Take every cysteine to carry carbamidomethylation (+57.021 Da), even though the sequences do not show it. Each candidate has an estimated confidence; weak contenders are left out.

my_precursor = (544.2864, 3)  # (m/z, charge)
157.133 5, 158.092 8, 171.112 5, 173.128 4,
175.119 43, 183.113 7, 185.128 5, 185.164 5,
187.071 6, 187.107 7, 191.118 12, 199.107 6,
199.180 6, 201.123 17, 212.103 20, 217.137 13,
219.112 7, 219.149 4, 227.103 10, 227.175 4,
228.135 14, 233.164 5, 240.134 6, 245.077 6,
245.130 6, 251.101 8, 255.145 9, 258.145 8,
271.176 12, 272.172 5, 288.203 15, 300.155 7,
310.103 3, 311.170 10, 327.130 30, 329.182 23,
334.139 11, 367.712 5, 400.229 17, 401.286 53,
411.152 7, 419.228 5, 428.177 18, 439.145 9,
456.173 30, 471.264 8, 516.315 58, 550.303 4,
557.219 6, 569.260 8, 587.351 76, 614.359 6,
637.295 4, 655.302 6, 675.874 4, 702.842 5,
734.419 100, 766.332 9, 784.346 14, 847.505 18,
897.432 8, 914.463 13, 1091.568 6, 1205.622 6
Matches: {"AGVTPNDEIFADILR": "99%"}
PTMs: none
Precursor error: +0.7 ppm
Share of listed intensity explained: 81%
Backbone bonds with an ion: 12 of 14
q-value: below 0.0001
Source protein: GTPase Der (der, Q5LR04)
Position in protein: 94-108
Taxon: Ruegeria pomeroyi
Neutral mass: 1629.837 Da
Stretches of unproven order: A1-V3
Annotated peaks: 734.419 -> y6; 587.351 -> y5; 516.315 -> y4; 401.286 -> y3; 175.119 -> y1; 456.173 -> PNDE internal; 327.130 -> PND internal; 329.182 -> b4; 212.103 -> PN internal; 847.505 -> y7; 428.177 -> TPND internal; 201.123 -> VT internal; 288.203 -> y2; 228.135 -> b3; 784.346 -> b8; 271.176 -> y2-17; 191.118 -> FA-28 internal; 334.139 -> FAD internal; 311.170 -> b4-18; 766.332 -> b8-18; 569.260 -> PNDEI internal; 897.432 -> b9; 158.092 -> y1-17; 258.145 -> GVT internal; 219.112 -> FA internal; 300.155 -> ADI internal; 183.113 -> VT-18 internal; 199.107 -> TP internal; 199.180 -> IL-28 internal; 240.134 -> GVT-18 internal; 655.302 -> b7; 1091.568 -> y9; 245.077 -> DE internal; 187.071 -> AD internal; 1205.622 -> y10; 171.112 -> TP-28 internal; 367.712 -> y6^2; 227.175 -> IL internal; 173.128 -> VT-28 internal; 637.295 -> b7-18

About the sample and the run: Species listed for the study: Alteromonas macleodii and Ruegeria pomeroyi DSS-3. Experimental condition: strain: DSS-3; material: cells; medium: glucose + acetate. The protein sample was treated with trypsin for digestion. What were the spectra measured on? Orbitrap Fusion.